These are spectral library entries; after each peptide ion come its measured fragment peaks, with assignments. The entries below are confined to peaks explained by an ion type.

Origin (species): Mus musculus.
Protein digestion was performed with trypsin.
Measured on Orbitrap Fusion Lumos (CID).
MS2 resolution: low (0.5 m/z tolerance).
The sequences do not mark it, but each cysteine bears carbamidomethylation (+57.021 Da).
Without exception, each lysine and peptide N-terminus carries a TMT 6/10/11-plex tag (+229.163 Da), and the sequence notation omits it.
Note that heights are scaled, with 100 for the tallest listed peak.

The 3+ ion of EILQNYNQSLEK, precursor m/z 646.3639
376.19 = 33.5 y1;
377.18 = 12.0 y1 isotope;
474.45 = 6.1 y6(2+);
496.02 = 16.0 b6(2+);
505.37 = 81.5 y2;
506.26 = 22.1 y2 isotope;
585.18 = 8.9 b3;
617.09 = 86.0 b8(2+);
618.38 = 33.5 y3;
660.62 = 48.8 b9(2+);
705.36 = 25.7 y4;
706.41 = 9.8 y4 isotope;
708.15 = 100.0 b10-H2O(2+);
713.31 = 9.4 b4;
717.36 = 17.9 b10(2+);
827.35 = 8.7 b5;
990.35 = 7.6 b6
Assignment confidence: 0.99